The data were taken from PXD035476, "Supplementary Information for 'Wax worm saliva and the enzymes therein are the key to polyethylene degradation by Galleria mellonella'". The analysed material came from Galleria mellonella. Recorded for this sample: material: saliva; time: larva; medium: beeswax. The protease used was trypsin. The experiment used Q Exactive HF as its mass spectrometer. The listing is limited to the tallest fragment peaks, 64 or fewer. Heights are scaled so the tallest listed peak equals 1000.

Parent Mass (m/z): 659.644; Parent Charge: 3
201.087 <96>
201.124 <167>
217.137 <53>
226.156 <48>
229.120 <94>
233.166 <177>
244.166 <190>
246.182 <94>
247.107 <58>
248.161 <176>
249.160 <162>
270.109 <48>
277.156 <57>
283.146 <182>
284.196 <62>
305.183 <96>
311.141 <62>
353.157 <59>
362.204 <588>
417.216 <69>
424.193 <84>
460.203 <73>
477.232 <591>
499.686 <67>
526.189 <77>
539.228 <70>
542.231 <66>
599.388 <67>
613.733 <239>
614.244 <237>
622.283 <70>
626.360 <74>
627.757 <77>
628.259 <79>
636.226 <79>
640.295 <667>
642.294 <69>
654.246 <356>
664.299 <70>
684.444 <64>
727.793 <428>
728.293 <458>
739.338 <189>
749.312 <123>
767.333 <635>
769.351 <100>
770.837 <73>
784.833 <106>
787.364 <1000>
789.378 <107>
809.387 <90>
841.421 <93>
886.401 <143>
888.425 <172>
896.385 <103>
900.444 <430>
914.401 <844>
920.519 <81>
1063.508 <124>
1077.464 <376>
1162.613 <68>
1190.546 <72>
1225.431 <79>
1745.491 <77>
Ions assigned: 201.124: internal-DL-CO, 229.120: internal-DL, 248.161: y2, 249.160: internal-YL-CO, 277.156: internal-YL, 283.146: internal-FY-CO, 305.183: y3, 311.141: internal-FY, 353.157: b4, 362.204: y4, 424.193: b5, 460.203: y5-NH3, 477.232: y5, 539.228: b6, 622.283: y6-H2O, 640.295: y6, 654.246: b7, 739.338: a8, 767.333: b8, 769.351: y7-H2O, 787.364: y7, 886.401: a9, 896.385: b9-H2O, 900.444: y8, 914.401: b9, 1063.508: y9, 1077.464: b10, 1190.546: b11
Best candidate: GASHADDLFYLFYN(deam)GGTK
Confidence: 0.99
Modifications: deamidation on N14 | Molecular formula: C91H125N21O29 | Calculated monoisotopic mass: 1975.8952 Da | Intensity explained: 65% | Cleavages seen: 13 of 17 | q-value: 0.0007 | Residues whose order the peaks leave open: G1-H4, T17-K18